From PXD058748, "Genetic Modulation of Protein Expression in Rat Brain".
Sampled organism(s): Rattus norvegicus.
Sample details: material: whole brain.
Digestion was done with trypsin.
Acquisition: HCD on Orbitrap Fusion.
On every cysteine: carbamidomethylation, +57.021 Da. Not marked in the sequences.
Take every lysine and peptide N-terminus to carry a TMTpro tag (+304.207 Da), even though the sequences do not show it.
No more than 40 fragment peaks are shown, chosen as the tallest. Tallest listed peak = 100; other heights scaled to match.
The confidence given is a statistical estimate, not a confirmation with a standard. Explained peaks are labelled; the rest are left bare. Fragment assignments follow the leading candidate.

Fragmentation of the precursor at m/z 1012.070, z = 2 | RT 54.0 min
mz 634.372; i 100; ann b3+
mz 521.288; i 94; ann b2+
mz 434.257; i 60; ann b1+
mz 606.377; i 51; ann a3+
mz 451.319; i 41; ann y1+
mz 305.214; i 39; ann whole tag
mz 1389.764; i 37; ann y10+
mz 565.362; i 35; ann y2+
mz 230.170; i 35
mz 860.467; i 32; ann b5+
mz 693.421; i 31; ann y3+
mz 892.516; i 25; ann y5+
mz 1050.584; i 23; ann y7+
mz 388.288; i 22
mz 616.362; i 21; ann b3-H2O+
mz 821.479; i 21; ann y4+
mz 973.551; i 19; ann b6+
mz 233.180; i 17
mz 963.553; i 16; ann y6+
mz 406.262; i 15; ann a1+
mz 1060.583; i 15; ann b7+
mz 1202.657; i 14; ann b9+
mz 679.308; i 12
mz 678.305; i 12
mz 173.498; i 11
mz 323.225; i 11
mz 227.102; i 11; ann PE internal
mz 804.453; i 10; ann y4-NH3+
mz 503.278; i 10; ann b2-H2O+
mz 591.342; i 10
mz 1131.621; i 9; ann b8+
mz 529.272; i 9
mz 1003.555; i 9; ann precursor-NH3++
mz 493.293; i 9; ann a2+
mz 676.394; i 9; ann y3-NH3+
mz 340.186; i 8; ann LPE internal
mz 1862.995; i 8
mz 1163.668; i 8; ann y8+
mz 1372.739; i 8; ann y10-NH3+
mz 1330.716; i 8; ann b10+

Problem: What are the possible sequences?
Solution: ESLPELSAAQQNK
Estimated probability: 99%

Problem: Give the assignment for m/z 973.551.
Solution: m/z 973.551 is labelled b6+, which refers to the first 6 residues (ESLPEL), charge 1+.

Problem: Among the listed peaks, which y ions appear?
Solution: y1, y2, y3, y4, y5, y6, y7, y8 and y10.